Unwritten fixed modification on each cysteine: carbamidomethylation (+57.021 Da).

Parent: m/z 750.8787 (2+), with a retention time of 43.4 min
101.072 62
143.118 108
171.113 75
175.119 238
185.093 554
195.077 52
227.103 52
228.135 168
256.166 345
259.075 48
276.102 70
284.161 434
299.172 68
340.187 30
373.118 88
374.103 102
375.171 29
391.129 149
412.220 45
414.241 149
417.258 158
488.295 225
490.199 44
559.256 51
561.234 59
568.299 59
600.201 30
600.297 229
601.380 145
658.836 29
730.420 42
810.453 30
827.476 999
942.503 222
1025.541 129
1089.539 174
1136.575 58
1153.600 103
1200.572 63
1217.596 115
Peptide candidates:
  (ac)-AAVQM(ox)DPELAK(gg)R | almost certain
Error: +1.7 ppm; Bond coverage: 10 of 11; Source protein: Protein AAR2 homolog (AAR2, Q9Y312); Protein's organism: Homo sapiens; Order taken from the database: A1-A2
Fragment assignments: y6 at 827.476, b2 at 185.093, b3 at 284.161, a3 at 256.166, y1 at 175.119, y9-H2O²⁺ at 600.297, y3 at 488.295, y7 at 942.503, y8 at 1089.539, internal VQ at 228.135, y2 at 417.258, y6²⁺ at 414.241, internal QM(ox)D at 391.129, y4 at 601.380, y8-CH4SO at 1025.541, y9 at 1217.596, internal AV-CO at 143.118, y9-CH4SO at 1153.600, internal AV at 171.113, internal QM(ox) at 276.102, internal AVQ at 299.172, y9-NH3 at 1200.572, Imm-Q at 101.072, internal PE at 227.103, b5 at 559.256, b4 at 412.220, internal VQM(ox)D at 490.199, y5 at 730.420, internal PEL at 340.187, y6-NH3 at 810.453, internal VQM(ox) at 375.171, y10²⁺ at 658.836

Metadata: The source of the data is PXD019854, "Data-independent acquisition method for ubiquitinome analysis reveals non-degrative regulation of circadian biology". Organism(s): Homo sapiens. Sample conditions: strain: U2OS; material: cells; treatment: MG132 (proteasome inhibitor); dose: 10 µM; time: 4 h; medium: DMEM with 10% fetal bovine serum; extract: diGly (K-ε-GG) antibody enrichment; fraction: pool P1. The proteins were cleaved with trypsin. Acquisition details: instrument Q Exactive, fragmentation HCD.